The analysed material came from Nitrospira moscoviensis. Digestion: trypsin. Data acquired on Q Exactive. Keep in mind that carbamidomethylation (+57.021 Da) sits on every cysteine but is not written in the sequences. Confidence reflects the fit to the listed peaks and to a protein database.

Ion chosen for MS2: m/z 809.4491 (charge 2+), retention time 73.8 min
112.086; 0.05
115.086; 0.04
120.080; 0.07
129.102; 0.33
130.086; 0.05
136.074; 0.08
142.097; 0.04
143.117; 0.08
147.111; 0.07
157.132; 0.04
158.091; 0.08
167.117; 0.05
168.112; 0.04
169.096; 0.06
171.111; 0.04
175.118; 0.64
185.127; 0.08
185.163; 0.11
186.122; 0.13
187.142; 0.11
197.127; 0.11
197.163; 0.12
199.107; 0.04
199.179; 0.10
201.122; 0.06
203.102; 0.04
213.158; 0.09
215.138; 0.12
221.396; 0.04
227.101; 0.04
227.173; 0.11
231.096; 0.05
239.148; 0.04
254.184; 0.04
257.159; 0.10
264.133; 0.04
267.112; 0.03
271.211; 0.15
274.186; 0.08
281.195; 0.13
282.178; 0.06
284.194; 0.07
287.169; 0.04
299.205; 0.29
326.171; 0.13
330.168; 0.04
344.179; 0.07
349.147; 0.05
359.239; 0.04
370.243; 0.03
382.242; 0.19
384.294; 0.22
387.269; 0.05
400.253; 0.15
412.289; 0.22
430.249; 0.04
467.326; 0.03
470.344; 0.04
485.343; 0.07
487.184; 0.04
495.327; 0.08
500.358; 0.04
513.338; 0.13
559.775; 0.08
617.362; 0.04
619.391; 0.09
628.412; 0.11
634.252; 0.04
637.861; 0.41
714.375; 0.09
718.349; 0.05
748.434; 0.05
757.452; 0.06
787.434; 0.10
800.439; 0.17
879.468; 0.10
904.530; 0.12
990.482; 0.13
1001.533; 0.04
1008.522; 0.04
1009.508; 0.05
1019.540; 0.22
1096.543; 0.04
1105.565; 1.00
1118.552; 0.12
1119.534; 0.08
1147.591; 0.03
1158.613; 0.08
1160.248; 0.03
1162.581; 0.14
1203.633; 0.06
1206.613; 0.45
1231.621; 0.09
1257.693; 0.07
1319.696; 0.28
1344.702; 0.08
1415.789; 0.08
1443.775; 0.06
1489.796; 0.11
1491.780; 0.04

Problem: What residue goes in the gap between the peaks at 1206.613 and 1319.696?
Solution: The two peaks differ by 113.083; this matches leucine or isoleucine (L/I), residue mass 113.084.

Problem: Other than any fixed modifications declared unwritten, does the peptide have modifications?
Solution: None to report.

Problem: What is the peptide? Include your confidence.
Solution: KGIITPEMEFIAIR 0.99

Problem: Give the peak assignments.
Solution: 175.118: y1, 359.239: y3, 619.391: y5, 748.434: y6, 879.468: y7, 1008.522: y8, 1105.565: y9, 1206.613: y10, 1319.696: y11, 1489.796: y13, 186.122: b2, 299.205: b3, 412.289: b4, 513.338: b5, 1443.775: b13, 158.091: y1-NH3, 168.112: b2-H2O, 169.096: b2-NH3, 281.195: b3-H2O, 282.178: b3-NH3, 495.327: b5-H2O, 271.211: a3, 384.294: a4, 485.343: a5, 1415.789: a13, 800.439: precursor-H2O++, 143.117: int GI-CO, 157.132: int IA-CO, 171.111: int GI, 185.127: int IA, 199.107: int TP, 199.179: int II-CO, 227.101: int PE, 227.173: int II, 284.194: int GII, 487.184: int PEME, 634.252: int PEMEF, 112.086: Imm-R-NH3, 120.080: Imm-F
Probably co-isolated: LTEVRDFEQLIVR [z=2] - 215.138: b2, 274.186: y2, 344.179: b3, 387.269: y3, 628.412: y5, 714.375: b6, 757.452: y6, 990.482: b8, 1019.540: y8, 1231.621: b10, 1344.702: b11